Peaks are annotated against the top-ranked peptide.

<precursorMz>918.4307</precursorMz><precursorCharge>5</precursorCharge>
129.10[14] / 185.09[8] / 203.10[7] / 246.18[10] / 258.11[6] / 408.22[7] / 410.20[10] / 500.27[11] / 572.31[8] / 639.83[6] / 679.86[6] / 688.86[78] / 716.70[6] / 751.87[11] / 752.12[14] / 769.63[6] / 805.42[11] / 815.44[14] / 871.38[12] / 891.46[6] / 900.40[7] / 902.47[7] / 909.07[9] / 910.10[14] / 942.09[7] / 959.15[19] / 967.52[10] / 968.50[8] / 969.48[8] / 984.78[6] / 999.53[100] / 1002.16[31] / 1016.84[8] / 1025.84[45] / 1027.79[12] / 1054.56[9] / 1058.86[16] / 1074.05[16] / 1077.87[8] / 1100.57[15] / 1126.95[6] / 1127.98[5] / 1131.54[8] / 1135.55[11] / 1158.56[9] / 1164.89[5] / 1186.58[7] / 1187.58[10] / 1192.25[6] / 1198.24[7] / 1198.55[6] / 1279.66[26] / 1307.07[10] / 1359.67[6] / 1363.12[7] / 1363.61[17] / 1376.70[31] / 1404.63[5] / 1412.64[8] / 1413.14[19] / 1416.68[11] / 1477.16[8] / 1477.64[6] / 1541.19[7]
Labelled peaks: y(12) 2+ at 688.86, y(12) at 1376.70, y(11) at 1279.66, b(24) 2+ M+1 at 1413.14, b(26) 3+ at 1027.79, b(22) 3+ at 871.38, y(8) at 967.52, y(2) at 246.18, internal PPQS at 410.20, b(23) 3+ at 909.07, y(9) at 1054.56, y(4) at 572.31, b(24) 2+ at 1412.64, b(2)-H2O at 185.09, b(24) 3+ at 942.09, b(23) 2+ at 1363.12, b(2) at 203.10, b(26) 2+ at 1541.19, y(12)-NH3 at 1359.67, b(25) 3+ at 984.78, b(19) 2+ at 1126.95, y(12)-H2O 2+ at 679.86
Leading candidate: TTENNYC(cam)PHYEKVSGDYGHPVYIVQEMPPQSPANIYYKV
How sure: 90%
Modifications: carbamidomethylation on C7
Elemental formula: C207H299N51O64S2
Calculated mass: 4587.1151 Da
Intensity explained: 36%
Protein: Ephrin-B1 (EFNB1, P98172)
Measured neutral mass: 4587.117 Da
Residues whose order the peaks leave open: E3-H19, P20-Y22, P29-Q30, P32-I35, K38-V39

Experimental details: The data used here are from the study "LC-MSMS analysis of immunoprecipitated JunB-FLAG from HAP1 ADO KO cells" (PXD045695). The sample was taken from Homo sapiens. Sample details: strain: HAP1; material: cells; genotype: ADO knockout, transfected with JUNB-FLAG plasmid; health: chronic myelogenous leukemia derived cell line; treatment: non-targeting control siRNA; dose: 25 nM siRNA; medium: IMDM; extract: JUNB-FLAG immunoprecipitation (Flag-Trap), Arg-C digest. Acquisition: HCD on Orbitrap Eclipse.